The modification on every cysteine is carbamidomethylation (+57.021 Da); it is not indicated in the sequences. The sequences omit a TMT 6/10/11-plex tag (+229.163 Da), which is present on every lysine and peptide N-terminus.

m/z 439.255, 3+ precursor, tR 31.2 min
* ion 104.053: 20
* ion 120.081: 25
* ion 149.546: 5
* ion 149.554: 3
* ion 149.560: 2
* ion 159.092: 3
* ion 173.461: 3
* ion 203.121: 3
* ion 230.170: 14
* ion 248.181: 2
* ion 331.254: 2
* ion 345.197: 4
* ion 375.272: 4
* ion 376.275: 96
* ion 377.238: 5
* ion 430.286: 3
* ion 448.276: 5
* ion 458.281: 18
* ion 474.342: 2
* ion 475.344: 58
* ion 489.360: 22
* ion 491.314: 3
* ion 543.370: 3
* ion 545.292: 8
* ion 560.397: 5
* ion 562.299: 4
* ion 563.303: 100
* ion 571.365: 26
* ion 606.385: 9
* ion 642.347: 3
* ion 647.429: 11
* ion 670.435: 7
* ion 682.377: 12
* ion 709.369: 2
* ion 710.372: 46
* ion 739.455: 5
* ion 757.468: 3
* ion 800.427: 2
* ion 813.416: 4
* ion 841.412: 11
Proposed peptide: FADFMVK - confident, 99%
Monoisotopic mass: 1314.7412 Da
Precursor neutral mass: 1314.743 Da
Order taken from the database: none
Explained peaks:
- Imm-M, 104.053
- Imm-F, 120.081
- cleaved tag, 230.170
- y1, 376.275
- b1, 377.238
- b2, 448.276
- y2, 475.344
- b3-H2O, 545.292
- b3, 563.303
- y3, 606.385
- a4, 682.377
- b4, 710.372
- a5, 813.416
- b5, 841.412

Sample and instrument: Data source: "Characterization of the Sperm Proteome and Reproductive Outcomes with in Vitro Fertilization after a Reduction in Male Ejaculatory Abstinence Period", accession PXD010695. This one is from Homo sapiens. Experimental condition: material: sperm from semen; clinical group: normal. Digestion was done with trypsin. Tandem mass spectra were obtained on Orbitrap Fusion by means of HCD fragmentation.